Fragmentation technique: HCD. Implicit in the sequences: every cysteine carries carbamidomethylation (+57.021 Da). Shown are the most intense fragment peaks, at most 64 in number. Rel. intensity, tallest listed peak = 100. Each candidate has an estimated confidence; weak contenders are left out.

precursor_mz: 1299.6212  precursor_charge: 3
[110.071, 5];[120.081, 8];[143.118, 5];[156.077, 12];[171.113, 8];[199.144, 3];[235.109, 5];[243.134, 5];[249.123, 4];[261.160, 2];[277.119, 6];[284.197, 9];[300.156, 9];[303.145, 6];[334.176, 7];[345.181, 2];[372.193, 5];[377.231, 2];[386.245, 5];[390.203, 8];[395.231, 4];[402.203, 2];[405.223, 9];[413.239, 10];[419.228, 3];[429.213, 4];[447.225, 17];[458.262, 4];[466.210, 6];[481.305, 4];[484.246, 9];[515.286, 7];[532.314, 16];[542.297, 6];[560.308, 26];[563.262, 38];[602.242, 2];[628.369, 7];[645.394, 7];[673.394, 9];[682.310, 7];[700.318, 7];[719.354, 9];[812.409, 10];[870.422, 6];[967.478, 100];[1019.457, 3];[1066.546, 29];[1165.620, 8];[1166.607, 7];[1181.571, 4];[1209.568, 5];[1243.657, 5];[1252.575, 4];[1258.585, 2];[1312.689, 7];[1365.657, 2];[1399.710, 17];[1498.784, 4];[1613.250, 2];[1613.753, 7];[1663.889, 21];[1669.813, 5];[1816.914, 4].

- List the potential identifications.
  {"LGIEFISEDTM(ox)LNGPSGSTDFGNVSFVVPGIHPYFH": "near certain"}

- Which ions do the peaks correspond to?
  {"110.071": "immonium H", "120.081": "immonium F", "143.118": "a2", "156.077": "y1", "171.113": "b2", "199.144": "int. VV", "235.109": "int. SF", "243.134": "int. IE", "249.123": "int. EF-CO", "261.160": "int. FI", "277.119": "int. EF", "284.197": "b3", "300.156": "int. GIE", "303.145": "y2", "334.176": "int. VSF", "372.193": "int. IEF-H2O", "390.203": "int. IEF", "395.231": "b4-H2O", "405.223": "int. PGIH", "413.239": "b4", "447.225": "int. GIEF", "466.210": "y3", "484.246": "y8(2+)", "532.314": "a5", "542.297": "b5-H2O", "560.308": "b5", "563.262": "y4", "645.394": "a6", "673.394": "b6", "700.318": "y5", "870.422": "y7", "967.478": "y8", "1066.546": "y9", "1165.620": "y10", "1209.568": "y23(2+)", "1252.575": "b11", "1312.689": "y11", "1365.657": "b12", "1399.710": "y12", "1498.784": "y13", "1816.914": "y16"}